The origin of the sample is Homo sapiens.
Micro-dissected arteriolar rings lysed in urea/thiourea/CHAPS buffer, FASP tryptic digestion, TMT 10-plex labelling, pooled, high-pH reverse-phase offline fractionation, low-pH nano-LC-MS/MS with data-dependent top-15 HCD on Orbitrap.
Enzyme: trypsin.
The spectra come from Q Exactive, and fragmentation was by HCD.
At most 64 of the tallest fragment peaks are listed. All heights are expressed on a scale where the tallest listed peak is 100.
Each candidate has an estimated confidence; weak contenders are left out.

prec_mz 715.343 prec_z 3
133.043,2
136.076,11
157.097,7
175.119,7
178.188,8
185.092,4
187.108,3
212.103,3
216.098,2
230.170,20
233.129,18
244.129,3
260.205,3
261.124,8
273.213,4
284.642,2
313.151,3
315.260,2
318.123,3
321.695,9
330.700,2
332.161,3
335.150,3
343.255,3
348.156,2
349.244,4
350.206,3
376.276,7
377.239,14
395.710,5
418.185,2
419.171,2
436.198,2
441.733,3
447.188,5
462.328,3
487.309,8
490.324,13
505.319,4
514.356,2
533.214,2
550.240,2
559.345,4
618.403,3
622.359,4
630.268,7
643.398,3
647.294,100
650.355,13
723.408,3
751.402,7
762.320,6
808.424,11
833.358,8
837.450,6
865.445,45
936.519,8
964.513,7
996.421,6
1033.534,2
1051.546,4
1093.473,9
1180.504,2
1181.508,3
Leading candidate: [+229.1629]-FLC[+57.0215]TGGVSPYADPNTC[+57.0215]R
Reliability: 99%
Runners-up: none in contention
Taxon: Homo sapiens
Peak labels: imm(C(cam)) at 133.043 | imm(Y) at 136.076 | internal GV at 157.097 | y1 at 175.119 | internal SP at 185.092 | internal VS at 187.108 | internal PN at 212.103 | internal NT at 216.098 | whole tag at 230.170 | internal PY-CO at 233.129 | internal GVS at 244.129 | internal PY at 261.124 | internal PNT at 313.151 | y2-NH3 at 318.123 | internal PYA at 332.161 | y2 at 335.150 | internal SPY at 348.156 | a1 at 349.244 | b1 at 377.239 | y3-H2O at 418.185 | y3-NH3 at 419.171 | y3 at 436.198 | internal PYAD at 447.188 | a2 at 462.328 | b2 at 490.324 | y4-NH3 at 533.214 | y4 at 550.240 | a3 at 622.359 | y5-NH3 at 630.268 | y5 at 647.294 | b3 at 650.355 | a4 at 723.408 | b4 at 751.402 | y6 at 762.320 | b5 at 808.424 | y7 at 833.358 | a6 at 837.450 | b6 at 865.445 | a7 at 936.519 | b7 at 964.513 | y8 at 996.421 | b8-H2O at 1033.534 | b8 at 1051.546 | y9 at 1093.473 | y10 at 1180.504